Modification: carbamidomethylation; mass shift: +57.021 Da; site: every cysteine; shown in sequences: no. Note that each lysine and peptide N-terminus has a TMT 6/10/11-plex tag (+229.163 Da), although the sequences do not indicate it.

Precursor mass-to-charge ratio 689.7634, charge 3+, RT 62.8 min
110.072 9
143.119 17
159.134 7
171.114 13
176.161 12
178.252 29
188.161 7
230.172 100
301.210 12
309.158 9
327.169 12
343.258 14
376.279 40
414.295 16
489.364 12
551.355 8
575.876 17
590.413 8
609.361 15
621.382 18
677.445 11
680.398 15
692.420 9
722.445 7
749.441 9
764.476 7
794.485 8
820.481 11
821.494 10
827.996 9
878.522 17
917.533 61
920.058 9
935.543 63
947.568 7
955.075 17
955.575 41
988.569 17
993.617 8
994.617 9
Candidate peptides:
1. LHELKPAQGSTKA, 85%
Mods: only the fixed ones
Elemental formula: C84[13C]12H162N21[15N]3O25
Calculated mass: 2066.2457 Da
Explained intensity: 26%
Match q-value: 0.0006
Termini: one end was not made by the enzyme
Order not fixed by the main ion series: P6-A7, G9-A13
Identified fragments: 110.072 H immonium, 230.172 intact tag, 343.258 b1, 609.361 b3, 692.420 y5, 722.445 b4, 794.485 y11^2+, 820.481 y6, 988.569 y8

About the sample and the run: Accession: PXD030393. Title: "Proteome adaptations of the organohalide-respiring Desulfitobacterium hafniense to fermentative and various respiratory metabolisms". Sample from Desulfitobacterium hafniense DCB-2. Experimental condition: strain: DCB-2; material: cells; extract: OFF-Gel peptide fraction; fraction: 11. Protease used: trypsin. The fragmentation method was HCD, and the measurements were made on Orbitrap Fusion Lumos.